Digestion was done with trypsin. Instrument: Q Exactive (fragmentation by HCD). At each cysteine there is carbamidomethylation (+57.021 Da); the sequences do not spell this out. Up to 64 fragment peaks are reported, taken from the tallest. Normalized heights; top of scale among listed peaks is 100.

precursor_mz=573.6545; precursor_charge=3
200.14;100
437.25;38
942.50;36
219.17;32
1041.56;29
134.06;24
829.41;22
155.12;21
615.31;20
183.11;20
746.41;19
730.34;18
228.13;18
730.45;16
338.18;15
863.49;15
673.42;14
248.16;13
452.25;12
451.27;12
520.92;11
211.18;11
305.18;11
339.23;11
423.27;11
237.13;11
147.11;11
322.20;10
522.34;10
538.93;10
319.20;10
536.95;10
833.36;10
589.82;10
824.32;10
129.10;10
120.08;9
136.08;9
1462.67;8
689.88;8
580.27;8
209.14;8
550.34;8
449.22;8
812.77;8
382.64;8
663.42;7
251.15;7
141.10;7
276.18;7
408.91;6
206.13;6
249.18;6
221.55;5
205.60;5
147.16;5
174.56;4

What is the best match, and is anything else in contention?
#1 NILSLHVLVDYFGTK [almost certain, 99%]

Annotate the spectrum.
200.14 is a2, 942.50 is y8, 1041.56 is y9, 829.41 is y7, 615.31 is y5, 746.41 is y13++, 730.34 is y6, 228.13 is b2, 338.18 is SLH internal, 248.16 is y2, 452.25 is y4, 451.27 is LSLH internal, 305.18 is y3, 237.13 is HV internal, 147.11 is y1, 589.82 is y10++, 129.10 is y1-H2O, 120.08 is imm(F), 136.08 is imm(Y), 689.88 is y12++, 209.14 is HV-CO internal, 251.15 is LH internal

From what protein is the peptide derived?
Fasciclin-like arabinogalactan protein 2 (FLA2, Q9SU13, Arabidopsis thaliana), residues 86 to 100 (not unique: other genes encoding it, 3).

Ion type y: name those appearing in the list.
y1, y2, y3, y4, y5, y6, y7, y8, y9, y10, y12 and y13.

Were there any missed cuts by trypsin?
Missed sites: 0.